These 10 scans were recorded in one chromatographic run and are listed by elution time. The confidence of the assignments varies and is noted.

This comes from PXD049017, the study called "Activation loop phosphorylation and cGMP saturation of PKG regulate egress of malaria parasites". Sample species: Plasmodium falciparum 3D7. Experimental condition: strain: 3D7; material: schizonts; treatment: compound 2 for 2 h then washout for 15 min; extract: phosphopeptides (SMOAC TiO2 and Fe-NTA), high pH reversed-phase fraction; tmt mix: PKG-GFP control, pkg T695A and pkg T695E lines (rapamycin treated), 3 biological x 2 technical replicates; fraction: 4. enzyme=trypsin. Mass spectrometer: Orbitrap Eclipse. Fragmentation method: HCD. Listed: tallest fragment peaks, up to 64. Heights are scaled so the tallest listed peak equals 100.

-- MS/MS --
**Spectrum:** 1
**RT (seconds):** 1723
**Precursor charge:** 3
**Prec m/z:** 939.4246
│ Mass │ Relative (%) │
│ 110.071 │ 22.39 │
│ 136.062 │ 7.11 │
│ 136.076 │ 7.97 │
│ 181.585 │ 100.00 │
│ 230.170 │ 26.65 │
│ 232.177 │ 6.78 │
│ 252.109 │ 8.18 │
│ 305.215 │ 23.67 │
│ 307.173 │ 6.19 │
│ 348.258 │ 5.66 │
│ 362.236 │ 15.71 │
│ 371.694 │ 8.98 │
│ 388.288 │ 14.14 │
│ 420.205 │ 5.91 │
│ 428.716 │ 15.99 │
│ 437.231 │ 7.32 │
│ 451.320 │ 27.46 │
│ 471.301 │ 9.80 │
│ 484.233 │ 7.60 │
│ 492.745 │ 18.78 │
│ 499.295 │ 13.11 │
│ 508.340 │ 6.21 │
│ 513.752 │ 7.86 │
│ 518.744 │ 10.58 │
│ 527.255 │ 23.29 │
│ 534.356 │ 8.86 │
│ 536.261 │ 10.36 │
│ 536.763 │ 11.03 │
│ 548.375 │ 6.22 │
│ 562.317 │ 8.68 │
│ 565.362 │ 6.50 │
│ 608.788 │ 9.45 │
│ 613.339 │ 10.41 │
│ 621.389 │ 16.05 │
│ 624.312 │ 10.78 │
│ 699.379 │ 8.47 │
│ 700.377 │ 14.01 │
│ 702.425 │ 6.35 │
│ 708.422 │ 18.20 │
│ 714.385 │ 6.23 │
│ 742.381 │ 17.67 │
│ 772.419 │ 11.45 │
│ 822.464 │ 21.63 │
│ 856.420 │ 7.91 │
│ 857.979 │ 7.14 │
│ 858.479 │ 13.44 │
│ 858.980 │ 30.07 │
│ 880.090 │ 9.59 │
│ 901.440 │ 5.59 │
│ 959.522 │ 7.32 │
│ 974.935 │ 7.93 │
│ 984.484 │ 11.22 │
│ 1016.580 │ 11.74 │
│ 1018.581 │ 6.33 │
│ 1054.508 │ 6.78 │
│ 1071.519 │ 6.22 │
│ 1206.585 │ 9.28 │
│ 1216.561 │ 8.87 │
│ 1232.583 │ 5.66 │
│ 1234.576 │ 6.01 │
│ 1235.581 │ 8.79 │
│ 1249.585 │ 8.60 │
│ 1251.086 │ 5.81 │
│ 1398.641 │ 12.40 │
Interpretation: (+304.21)-GHNENQSYYQS(+79.97)THNSSM(+15.99)K(+304.21)
Reliability: 55%
Also possible: (+304.21)-GHNENQSYYQST(+79.97)HNSSM(+15.99)K(+304.21) [30%]; (+304.21)-GHNENQSYY(+79.97)QSTHNSSM(+15.99)K(+304.21) [5%]
Explained peaks under the best match:
imm H	110.071
imm Y	136.076
cleaved tag	305.215
b3^2	307.173
b1	362.236
b4^2	371.694
b5-17^2	420.205
b5^2	428.716
y1	451.320
a2	471.301
b6-17^2	484.233
b6^2	492.745
b2	499.295
b7-18^2	527.255
y2-64	534.356
b7^2	536.261
b7^2 isotope	536.763
b8-18^2	608.788
b3	613.339
y3-64	621.389
y4-64	708.422
a4	714.385
b4	742.381
y4	772.419
y5-64	822.464
b5	856.420
y6-64	959.522
b6	984.484
b7	1071.519
a8	1206.585
b8-18	1216.561
b8	1234.576
b8 isotope	1235.581

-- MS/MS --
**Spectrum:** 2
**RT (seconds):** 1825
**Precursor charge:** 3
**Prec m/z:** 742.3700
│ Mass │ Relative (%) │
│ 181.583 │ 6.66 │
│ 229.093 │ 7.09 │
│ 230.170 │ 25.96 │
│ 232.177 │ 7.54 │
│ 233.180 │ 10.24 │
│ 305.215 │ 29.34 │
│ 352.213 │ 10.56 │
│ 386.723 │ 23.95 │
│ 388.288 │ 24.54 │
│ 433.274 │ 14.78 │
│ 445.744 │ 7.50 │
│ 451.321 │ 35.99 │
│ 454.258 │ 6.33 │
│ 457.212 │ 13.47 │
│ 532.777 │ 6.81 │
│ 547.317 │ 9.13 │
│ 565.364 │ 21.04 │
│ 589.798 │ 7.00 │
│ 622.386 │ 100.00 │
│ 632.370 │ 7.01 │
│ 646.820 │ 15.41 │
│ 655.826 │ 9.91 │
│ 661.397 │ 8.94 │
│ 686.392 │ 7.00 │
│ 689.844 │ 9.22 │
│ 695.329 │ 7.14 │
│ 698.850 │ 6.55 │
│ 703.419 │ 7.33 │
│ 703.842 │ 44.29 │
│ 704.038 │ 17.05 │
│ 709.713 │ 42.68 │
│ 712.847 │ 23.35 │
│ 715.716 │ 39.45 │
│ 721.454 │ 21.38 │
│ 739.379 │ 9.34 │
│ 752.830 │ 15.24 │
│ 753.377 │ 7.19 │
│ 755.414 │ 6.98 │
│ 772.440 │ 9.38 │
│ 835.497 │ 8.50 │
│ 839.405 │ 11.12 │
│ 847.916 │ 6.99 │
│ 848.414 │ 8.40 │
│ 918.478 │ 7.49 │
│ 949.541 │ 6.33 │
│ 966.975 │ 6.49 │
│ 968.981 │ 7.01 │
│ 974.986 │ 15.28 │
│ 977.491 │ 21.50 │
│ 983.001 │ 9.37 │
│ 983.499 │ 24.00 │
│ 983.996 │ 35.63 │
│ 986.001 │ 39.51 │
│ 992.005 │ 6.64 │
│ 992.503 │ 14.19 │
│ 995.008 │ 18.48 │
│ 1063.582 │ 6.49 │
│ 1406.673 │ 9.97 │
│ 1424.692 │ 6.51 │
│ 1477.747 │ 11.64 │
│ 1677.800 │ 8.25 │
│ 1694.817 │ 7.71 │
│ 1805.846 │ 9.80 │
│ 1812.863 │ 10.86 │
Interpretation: (+304.21)-QNRS(+79.97)YENNNVGNK(+304.21)
Reliability: 99%
Error: -0.1 ppm
Explained peaks:
internal NN	229.093
cleaved tag	305.215
b3^2	352.213
b4-98^2	386.723
b1	433.274
y1	451.321
b6-98^2	532.777
b2	547.317
y2	565.364
b7-98^2	589.798
y3	622.386
b8-98^2	646.820
b3-17	686.392
b3	703.419
b9-98^2	703.842
precursor-98^3	709.713
y4	721.454
b9^2	752.830
b10-98^2	753.377
b4-98	772.440
y5	835.497
y6	949.541
y7	1063.582
b9-98	1406.673

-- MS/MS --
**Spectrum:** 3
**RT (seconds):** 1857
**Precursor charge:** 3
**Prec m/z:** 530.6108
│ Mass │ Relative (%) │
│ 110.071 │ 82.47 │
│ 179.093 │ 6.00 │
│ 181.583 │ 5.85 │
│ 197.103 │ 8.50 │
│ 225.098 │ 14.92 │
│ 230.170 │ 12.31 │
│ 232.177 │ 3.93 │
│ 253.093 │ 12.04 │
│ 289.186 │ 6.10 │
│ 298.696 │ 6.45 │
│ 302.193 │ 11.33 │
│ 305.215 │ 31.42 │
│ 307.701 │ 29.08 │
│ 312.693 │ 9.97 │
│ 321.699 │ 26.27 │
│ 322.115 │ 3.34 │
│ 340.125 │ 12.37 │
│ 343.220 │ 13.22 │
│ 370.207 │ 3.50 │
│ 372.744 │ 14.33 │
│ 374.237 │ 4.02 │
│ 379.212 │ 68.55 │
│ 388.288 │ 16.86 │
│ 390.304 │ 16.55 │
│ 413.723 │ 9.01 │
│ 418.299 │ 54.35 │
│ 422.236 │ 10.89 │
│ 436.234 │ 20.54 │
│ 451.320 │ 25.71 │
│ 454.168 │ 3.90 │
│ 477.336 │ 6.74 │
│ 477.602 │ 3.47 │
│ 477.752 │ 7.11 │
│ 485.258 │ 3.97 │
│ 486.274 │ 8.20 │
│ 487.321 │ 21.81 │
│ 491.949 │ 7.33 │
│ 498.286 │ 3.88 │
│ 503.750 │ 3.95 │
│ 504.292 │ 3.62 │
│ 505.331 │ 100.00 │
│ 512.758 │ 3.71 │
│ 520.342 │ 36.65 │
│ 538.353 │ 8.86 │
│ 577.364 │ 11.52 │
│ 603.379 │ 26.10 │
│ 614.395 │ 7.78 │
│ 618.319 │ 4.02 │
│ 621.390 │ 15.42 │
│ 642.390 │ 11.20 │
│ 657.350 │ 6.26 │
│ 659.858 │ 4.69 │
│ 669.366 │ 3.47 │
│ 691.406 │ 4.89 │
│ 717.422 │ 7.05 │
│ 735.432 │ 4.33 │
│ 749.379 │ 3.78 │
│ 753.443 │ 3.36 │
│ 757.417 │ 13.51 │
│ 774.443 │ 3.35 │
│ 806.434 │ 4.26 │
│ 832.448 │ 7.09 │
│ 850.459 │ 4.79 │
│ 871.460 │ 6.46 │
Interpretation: (+304.21)-ISHDNTS(+79.97)K(+304.21)
Reliability: 85%
Also possible: (+304.21)-ISHDNT(+79.97)SK(+304.21) [15%]
Error: -0.1 ppm
Explained peaks under the best match:
imm H	110.071
internal SH-28	197.103
internal SH	225.098
internal HD	253.093
cleaved tag	305.215
b3-18^2	312.693
b3^2	321.699
internal SHD-18	322.115
internal SHD	340.125
b4-18^2	370.207
b4^2	379.212
a1	390.304
b1	418.299
b5^2	436.234
y1	451.320
internal SHDN	454.168
a2	477.336
b6-18^2	477.752
b2-18	487.321
b2	505.331
y2-98	520.342
a3	614.395
y2	618.319
y3-98	621.390
b3	642.390
y4-98	735.432
b4	757.417
y5-98	850.459
b5	871.460

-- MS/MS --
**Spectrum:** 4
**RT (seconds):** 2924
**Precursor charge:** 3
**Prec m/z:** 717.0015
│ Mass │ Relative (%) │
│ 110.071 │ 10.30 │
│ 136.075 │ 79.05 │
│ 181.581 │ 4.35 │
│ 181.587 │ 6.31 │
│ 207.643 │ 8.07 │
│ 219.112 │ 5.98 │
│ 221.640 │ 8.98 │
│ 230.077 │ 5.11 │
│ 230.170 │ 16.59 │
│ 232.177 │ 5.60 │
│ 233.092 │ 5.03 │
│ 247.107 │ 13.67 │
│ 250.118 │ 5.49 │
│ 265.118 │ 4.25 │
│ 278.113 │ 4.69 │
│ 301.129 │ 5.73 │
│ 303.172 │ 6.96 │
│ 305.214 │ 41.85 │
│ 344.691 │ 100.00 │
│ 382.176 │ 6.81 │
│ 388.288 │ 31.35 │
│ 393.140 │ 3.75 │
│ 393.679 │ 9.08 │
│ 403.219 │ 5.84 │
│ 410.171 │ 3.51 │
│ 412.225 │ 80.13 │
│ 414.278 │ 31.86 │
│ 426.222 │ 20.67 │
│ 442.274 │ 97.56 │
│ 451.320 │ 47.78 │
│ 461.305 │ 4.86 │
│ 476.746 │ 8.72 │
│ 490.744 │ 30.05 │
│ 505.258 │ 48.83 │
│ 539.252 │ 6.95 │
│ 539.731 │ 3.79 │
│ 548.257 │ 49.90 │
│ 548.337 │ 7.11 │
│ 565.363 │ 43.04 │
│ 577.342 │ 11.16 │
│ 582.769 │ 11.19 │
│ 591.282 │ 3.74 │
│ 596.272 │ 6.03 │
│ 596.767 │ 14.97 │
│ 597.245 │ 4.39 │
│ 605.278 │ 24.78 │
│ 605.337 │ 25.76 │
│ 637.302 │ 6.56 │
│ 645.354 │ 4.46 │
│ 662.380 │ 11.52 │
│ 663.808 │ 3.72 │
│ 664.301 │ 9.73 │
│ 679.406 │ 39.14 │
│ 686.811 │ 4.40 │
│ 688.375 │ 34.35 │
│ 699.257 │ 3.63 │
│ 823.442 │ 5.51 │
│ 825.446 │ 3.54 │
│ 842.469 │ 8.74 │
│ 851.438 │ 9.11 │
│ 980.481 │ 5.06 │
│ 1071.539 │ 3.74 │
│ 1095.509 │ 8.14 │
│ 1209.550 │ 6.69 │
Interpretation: (+304.21)-HYT(+79.97)YEDNYNNK(+304.21)
Reliability: 99%
Error: +0.8 ppm
Explained peaks:
imm H	110.071
imm Y	136.075
b1^2	221.640
internal DN	230.077
internal NY-28	250.118
internal NY	278.113
b2^2	303.172
cleaved tag	305.214
b3-98^2	344.691
internal DNY	393.140
b3^2	393.679
a1	414.278
b4-98^2	426.222
b1	442.274
y1	451.320
b5-98^2	490.744
b5^2	539.731
b6-98^2	548.257
y2-17	548.337
y2	565.363
a2	577.342
b6^2	597.245
b7-98^2	605.278
b2	605.337
y3-17	662.380
y3	679.406
b8-98^2	686.811
b3-98	688.375
y4-17	825.446
y4	842.469
b4-98	851.438
b5-98	980.481
y6	1071.539
b6-98	1095.509
b7-98	1209.550

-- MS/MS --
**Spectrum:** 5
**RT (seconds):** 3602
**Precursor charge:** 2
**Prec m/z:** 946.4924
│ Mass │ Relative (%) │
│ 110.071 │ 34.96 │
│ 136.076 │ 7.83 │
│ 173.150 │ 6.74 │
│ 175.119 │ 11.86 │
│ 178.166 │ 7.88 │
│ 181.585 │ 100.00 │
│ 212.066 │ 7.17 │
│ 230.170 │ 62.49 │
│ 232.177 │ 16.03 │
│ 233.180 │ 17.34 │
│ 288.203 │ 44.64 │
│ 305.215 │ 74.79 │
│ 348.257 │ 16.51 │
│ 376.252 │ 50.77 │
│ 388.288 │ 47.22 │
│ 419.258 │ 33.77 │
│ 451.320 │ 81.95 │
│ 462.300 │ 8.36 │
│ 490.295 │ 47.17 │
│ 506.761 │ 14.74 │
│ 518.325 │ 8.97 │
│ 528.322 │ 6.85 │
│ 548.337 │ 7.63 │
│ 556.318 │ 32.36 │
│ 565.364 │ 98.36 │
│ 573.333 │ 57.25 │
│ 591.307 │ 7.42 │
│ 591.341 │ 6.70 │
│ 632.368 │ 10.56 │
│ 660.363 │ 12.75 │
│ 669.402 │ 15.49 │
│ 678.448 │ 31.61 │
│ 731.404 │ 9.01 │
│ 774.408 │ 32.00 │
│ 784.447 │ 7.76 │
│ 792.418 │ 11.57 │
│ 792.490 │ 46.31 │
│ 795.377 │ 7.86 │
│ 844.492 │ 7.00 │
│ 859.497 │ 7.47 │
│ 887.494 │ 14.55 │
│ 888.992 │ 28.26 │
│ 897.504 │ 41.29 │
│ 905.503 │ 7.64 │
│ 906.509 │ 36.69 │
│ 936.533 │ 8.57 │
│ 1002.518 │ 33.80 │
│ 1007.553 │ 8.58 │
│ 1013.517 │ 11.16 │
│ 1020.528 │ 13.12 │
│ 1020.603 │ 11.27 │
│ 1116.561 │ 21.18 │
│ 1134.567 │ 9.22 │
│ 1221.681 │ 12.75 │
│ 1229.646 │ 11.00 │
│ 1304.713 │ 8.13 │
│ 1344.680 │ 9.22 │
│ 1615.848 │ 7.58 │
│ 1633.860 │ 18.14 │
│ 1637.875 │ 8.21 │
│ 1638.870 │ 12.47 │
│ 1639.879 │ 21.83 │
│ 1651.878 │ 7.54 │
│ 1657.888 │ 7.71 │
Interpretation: (+304.21)-ANT(+79.97)SNIDNINK(+304.21)
Reliability: 55%
Also possible: (+304.21)-ANTS(+79.97)NIDNINK(+304.21) [40%]
Explained peaks under the best match:
cleaved tag	305.215
a1	348.257
b1	376.252
y1	451.320
a2	462.300
b2	490.295
y2-17	548.337
y2	565.364
b3-98	573.333
b4-98	660.363
y3	678.448
b5-98	774.408
y4	792.490
b6-98	887.494
precursor-98^2	897.504
b7-98	1002.518
y6	1020.603
b8-98	1116.561
y8	1221.681
b9-98	1229.646
y9-98	1304.713

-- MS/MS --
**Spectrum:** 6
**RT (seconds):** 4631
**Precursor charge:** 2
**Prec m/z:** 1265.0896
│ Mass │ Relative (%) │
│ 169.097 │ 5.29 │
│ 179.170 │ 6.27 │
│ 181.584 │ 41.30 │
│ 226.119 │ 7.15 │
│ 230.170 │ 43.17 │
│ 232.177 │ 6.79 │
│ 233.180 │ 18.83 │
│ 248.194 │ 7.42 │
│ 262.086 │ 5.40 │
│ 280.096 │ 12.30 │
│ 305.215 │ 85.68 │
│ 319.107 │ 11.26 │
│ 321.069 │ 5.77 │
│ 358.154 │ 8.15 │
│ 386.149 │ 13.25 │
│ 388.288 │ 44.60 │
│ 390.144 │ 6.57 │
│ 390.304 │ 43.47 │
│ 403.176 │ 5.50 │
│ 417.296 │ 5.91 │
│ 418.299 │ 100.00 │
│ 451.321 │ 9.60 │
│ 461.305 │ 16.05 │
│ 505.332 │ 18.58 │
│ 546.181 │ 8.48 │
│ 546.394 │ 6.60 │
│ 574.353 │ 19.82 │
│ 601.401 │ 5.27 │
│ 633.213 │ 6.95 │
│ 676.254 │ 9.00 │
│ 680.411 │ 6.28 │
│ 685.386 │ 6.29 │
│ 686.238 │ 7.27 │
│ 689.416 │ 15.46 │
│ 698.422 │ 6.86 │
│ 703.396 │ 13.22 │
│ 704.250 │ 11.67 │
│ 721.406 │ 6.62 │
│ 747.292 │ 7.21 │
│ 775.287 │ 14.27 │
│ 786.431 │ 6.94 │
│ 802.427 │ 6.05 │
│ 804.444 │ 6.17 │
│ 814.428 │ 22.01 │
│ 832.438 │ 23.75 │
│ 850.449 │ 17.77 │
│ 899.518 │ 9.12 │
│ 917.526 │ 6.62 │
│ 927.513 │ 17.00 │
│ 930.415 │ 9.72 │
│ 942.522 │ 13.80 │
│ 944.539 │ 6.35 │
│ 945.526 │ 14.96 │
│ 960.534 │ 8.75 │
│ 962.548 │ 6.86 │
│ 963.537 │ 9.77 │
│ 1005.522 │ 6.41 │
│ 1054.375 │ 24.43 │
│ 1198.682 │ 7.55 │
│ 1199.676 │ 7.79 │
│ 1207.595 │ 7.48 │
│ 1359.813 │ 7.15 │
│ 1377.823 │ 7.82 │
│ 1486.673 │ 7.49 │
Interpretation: (+304.21)-LSS(+79.97)EEIK(+304.21)PAGC(+57.02)C(+57.02)SAAC(+57.02)T
Reliability: 98%
Error: +1.5 ppm
Explained peaks:
internal PAG	226.119
y2-18	262.086
y2	280.096
cleaved tag	305.215
internal C(+57.02)SA	319.107
internal PAGC(+57.02)	386.149
internal C(+57.02)SAA	390.144
a1	390.304
b1	418.299
b2	505.332
internal PAGC(+57.02)C(+57.02)	546.181
b3-98	574.353
internal K(+304.21)PA	601.401
internal PAGC(+57.02)C(+57.02)S	633.213
b4-98	703.396
b5-98	832.438
b5	930.415
b6-98	945.526
b13-98^2	1005.522
y10	1054.375
b7-98	1377.823
y11	1486.673

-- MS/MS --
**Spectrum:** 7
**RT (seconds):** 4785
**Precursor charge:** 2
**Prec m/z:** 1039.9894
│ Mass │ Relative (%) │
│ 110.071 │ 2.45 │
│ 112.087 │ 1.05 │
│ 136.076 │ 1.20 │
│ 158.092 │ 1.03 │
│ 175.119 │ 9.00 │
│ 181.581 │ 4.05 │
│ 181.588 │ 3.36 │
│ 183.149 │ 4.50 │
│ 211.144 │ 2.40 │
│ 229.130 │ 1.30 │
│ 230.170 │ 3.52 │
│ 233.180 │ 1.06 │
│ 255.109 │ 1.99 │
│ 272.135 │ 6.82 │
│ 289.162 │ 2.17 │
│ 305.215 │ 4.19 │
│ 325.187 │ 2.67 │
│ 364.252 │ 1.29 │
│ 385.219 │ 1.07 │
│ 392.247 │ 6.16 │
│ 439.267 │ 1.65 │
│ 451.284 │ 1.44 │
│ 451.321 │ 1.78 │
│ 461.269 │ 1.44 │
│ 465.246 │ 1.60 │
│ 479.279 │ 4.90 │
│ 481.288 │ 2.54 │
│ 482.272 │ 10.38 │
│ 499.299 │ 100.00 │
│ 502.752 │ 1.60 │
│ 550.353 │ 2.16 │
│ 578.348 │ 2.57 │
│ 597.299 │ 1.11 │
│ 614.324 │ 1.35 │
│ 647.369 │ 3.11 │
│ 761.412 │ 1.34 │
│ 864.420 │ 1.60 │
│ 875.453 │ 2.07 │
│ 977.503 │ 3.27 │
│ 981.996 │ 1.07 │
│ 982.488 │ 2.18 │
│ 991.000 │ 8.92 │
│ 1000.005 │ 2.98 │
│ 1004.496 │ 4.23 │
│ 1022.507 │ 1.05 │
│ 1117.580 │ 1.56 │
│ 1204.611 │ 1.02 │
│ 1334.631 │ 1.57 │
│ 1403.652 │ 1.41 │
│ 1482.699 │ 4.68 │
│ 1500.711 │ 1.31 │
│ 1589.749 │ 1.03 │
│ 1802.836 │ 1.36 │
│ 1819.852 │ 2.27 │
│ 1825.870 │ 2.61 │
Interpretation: (+304.21)-SSVS(+79.97)NNELSYDPINR
Reliability: 99%
Error: +0.0 ppm
Explained peaks:
imm R-17	112.087
imm Y	136.076
y1-17	158.092
y1	175.119
internal PI-28	183.149
internal PI	211.144
y2-17	272.135
y2	289.162
cleaved tag	305.215
internal PIN	325.187
a1	364.252
y3-17	385.219
b1	392.247
a2	451.284
b2-18	461.269
b2	479.279
y4-18	481.288
y4-17	482.272
y4	499.299
a3	550.353
b3	578.348
y5-17	597.299
y5	614.324
b4-98	647.369
b5-98	761.412
y7	864.420
b6-98	875.453
y8	977.503
precursor-98^2	991.000
b7-98	1004.496
b8-98	1117.580
b9-98	1204.611
y11	1334.631
y12-98	1403.652
b11-98	1482.699
y14-98	1589.749

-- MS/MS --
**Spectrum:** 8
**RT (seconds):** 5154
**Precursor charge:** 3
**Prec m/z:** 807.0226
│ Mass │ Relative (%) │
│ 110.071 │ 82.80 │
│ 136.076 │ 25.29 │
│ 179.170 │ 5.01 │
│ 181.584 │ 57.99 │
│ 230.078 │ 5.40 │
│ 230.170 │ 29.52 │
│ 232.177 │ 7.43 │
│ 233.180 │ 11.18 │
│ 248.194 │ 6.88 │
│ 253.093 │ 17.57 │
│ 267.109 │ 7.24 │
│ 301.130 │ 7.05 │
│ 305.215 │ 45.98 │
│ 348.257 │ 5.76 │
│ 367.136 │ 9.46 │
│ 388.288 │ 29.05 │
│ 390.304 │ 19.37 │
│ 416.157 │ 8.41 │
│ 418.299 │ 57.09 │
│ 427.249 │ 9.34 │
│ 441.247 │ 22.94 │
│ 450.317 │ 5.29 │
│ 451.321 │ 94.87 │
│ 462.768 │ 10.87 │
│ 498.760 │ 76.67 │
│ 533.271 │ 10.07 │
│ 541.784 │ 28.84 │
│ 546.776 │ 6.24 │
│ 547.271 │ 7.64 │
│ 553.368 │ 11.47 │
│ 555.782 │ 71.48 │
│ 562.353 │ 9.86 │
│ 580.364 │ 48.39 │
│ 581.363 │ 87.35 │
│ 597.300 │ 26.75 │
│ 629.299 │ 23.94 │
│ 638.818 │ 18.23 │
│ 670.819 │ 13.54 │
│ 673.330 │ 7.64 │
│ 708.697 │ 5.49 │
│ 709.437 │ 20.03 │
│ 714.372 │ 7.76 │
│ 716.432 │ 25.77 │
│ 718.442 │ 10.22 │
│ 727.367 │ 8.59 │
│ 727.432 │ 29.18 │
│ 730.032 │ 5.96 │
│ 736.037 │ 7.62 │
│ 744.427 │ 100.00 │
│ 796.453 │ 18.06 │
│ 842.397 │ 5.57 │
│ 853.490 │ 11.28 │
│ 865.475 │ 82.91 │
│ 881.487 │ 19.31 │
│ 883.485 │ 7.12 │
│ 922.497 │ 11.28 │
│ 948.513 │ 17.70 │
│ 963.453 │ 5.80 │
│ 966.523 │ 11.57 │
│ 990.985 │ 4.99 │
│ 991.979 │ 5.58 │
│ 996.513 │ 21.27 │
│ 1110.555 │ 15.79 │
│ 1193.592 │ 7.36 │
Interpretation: (+304.21)-LYYHDNM(+15.99)T(+79.97)SS(+79.97)FEK(+304.21)
Reliability: 80%
Also possible: (+304.21)-LYYHDNM(+15.99)TS(+79.97)S(+79.97)FEK(+304.21) [10%]; (+304.21)-LYYHDNM(+15.99)T(+79.97)S(+79.97)SFEK(+304.21) [5%]
Explained peaks under the best match:
imm H	110.071
imm Y	136.076
internal DN	230.078
internal HD	253.093
internal YH	301.130
cleaved tag	305.215
internal HDN	367.136
a1	390.304
internal YHD	416.157
b1	418.299
b4^2	441.247
y1	451.321
b5^2	498.760
b6-18^2	546.776
b6-17^2	547.271
a2	553.368
b6^2	555.782
y2-18	562.353
y2	580.364
b2	581.363
b7^2	629.299
b8-98^2	670.819
a3	716.432
y3	727.432
b3	744.427
y4-98	796.453
a4	853.490
b4	881.487
y5-98	883.485
y5-18	963.453
b5	996.513
b6	1110.555
b7-64	1193.592

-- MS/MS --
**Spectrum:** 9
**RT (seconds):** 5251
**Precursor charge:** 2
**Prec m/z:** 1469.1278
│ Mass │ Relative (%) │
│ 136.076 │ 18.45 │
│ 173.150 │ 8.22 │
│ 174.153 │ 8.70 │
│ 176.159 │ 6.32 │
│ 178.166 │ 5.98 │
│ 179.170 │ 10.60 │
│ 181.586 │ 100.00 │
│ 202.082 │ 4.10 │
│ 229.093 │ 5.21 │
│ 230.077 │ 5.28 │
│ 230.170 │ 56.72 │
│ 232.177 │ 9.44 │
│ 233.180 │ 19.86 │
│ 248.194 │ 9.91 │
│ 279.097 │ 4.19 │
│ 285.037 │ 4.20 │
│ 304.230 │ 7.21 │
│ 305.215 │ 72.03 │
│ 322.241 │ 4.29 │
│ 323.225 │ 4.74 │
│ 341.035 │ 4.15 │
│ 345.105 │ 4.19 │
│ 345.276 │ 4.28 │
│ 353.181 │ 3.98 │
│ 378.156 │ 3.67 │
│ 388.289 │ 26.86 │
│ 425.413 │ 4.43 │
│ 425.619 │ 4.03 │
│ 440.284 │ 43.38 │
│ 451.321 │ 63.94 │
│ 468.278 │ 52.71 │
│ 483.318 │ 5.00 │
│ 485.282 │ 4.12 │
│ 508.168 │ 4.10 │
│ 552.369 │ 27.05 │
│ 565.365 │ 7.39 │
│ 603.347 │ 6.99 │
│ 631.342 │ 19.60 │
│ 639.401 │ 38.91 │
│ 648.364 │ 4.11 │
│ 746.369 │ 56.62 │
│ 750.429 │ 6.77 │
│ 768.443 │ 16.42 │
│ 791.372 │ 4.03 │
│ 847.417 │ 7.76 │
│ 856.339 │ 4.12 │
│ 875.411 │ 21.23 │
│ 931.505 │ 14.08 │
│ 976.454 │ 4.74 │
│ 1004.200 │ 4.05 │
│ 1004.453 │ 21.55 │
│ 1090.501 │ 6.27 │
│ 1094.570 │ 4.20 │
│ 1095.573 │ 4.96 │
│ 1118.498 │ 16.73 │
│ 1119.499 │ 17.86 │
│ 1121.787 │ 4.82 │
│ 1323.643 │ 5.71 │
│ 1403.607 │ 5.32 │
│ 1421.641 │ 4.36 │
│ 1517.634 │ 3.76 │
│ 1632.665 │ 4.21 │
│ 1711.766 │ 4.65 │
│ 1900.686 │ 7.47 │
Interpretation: (+304.21)-YYDEENVS(+79.97)DDDNYYESTK(+304.21)
Reliability: 99%
Error: +0.0 ppm
Explained peaks:
imm Y	136.076
internal DN-28	202.082
internal DN	230.077
internal YD	279.097
cleaved tag	305.215
internal DDN	345.105
a1	440.284
y1	451.321
b1	468.278
internal DDNY	508.168
y2	552.369
a2	603.347
b2	631.342
y3	639.401
b3	746.369
y4-18	750.429
y4	768.443
a4	847.417
b4	875.411
y5	931.505
a5	976.454
b5	1004.453
a6	1090.501
y6	1094.570
y6 isotope	1095.573
b6	1118.498
b6 isotope	1119.499
y8	1323.643
y9-17	1421.641

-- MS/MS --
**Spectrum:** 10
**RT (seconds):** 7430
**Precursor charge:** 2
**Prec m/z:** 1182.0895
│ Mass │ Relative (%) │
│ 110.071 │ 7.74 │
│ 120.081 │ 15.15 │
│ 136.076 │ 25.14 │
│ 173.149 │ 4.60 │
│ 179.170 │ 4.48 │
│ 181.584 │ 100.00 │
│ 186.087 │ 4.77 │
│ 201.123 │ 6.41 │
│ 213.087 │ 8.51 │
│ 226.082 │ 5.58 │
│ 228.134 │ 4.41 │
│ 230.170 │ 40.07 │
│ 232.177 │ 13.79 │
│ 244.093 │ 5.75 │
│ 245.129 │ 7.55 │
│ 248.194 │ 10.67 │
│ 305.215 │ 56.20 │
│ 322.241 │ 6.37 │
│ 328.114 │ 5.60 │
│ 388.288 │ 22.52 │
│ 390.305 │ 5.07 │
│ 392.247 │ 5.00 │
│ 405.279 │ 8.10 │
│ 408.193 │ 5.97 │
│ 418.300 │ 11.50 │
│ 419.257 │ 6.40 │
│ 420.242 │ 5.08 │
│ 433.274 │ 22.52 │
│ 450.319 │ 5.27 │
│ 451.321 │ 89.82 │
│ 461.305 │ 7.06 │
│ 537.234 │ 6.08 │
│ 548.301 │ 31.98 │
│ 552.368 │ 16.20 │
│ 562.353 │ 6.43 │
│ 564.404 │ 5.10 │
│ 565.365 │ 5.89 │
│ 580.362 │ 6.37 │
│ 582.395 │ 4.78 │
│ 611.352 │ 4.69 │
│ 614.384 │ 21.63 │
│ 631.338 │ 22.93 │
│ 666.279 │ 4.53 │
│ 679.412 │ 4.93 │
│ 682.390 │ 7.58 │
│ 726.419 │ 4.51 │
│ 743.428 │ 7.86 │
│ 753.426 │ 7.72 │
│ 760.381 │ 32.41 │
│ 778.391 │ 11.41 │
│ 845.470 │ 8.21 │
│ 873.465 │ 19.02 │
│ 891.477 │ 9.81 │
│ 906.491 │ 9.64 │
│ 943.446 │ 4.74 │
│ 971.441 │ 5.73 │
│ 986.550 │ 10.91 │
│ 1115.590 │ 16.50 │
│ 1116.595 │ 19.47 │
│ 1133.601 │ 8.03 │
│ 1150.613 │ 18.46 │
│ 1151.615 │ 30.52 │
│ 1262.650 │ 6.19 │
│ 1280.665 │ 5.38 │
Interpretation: (+304.21)-QDT(+79.97)EIIEPFYEYK(+304.21)
Reliability: 99%
Error: +0.6 ppm
Explained peaks:
imm F	120.081
imm Y	136.076
internal PF	245.129
cleaved tag	305.215
a1	405.279
internal PFY	408.193
b1	433.274
y1	451.321
internal T(+79.97)EII	537.234
b2	548.301
y2	614.384
b3-98	631.338
y3	743.428
b4-98	760.381
b5-98	873.465
y4	906.491
a5	943.446
b5	971.441
b6-98	986.550
b7-98	1115.590
b7-98 isotope	1116.595
y6	1150.613